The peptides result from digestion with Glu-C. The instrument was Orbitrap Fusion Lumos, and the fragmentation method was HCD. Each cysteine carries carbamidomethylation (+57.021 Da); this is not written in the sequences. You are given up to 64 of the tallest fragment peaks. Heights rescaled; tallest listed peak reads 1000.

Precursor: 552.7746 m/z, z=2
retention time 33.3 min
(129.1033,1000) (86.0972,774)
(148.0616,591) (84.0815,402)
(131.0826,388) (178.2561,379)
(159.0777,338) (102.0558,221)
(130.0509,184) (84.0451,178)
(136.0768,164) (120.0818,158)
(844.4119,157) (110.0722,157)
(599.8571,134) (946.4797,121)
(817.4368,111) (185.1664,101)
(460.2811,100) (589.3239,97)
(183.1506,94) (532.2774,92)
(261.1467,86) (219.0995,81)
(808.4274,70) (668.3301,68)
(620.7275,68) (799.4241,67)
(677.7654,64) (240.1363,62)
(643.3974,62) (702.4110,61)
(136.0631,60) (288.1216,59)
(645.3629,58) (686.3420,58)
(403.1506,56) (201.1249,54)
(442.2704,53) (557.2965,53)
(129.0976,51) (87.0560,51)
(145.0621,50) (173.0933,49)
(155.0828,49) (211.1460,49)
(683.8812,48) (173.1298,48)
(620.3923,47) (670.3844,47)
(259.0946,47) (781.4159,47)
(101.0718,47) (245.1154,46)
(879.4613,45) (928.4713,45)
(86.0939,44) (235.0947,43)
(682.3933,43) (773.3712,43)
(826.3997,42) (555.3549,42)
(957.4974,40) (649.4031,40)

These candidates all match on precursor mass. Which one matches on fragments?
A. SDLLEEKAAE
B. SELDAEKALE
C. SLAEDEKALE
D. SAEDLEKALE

Candidate D: SAEDLEKALE. Count the b and y ions that match: 3 for A, 7 for B, 8 for C and 13 for D.

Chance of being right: 99%
Marked peaks:
- 84.0451: imm E-18
- 84.0815: imm K-17
- 86.0972: imm L/I
- 102.0558: imm E
- 130.0509: y1-18
- 131.0826: a2
- 148.0616: y1
- 159.0777: b2
- 261.1467: y2
- 288.1216: b3
- 403.1506: b4
- 442.2704: y4-18
- 460.2811: y4
- 589.3239: y5
- 702.4110: y6
- 773.3712: b7
- 799.4241: y7-18
- 817.4368: y7
- 826.3997: b8-18
- 844.4119: b8
- 928.4713: y8-18
- 946.4797: y8
- 957.4974: b9